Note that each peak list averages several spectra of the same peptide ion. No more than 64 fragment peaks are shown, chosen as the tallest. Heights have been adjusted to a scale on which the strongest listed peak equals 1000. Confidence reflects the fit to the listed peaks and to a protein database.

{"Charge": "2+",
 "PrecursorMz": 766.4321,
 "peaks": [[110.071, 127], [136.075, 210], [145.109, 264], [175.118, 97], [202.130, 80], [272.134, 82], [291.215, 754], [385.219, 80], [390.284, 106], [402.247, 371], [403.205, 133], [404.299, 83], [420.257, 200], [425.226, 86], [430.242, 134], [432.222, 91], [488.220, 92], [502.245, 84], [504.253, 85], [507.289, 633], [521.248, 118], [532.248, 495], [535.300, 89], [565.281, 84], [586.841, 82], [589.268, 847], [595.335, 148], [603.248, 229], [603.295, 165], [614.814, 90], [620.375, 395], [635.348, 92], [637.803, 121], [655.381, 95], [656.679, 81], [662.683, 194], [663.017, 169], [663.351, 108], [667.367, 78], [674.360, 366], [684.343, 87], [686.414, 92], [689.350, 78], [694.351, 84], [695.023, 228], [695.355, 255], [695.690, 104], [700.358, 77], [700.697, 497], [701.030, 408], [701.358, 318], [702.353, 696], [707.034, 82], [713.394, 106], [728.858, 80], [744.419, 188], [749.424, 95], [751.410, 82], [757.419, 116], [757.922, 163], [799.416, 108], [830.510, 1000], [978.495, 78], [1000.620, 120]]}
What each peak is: y1 291.215; y2 420.257; y3 507.289; y4 620.375; y6 830.510; y8 1000.620; b3 403.205; b4 532.248; b5 589.268; b6 702.353; y2-18 402.247; b6-18 684.343; a4 504.253; a6 674.360; precursor-18^2 757.419; precursor-17^2 757.922; whole tag 145.109
Potential peptides:
1) [iTRAQ4plex]-SNGEGLPLLSEK[iTRAQ4plex]: firm
Chemical formula: C61[13C]6H114N16[15N]2O22
Bond coverage: 8 of 11
From protein: Folate transporter 2 (PF3D7_1116500, Q8IIK1)
Protein's organism: Plasmodium falciparum
Residues whose order the peaks leave open: S1-G3, P7-L8

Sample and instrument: Sampled organism(s): Plasmodium falciparum. Fragmentation was carried out by HCD.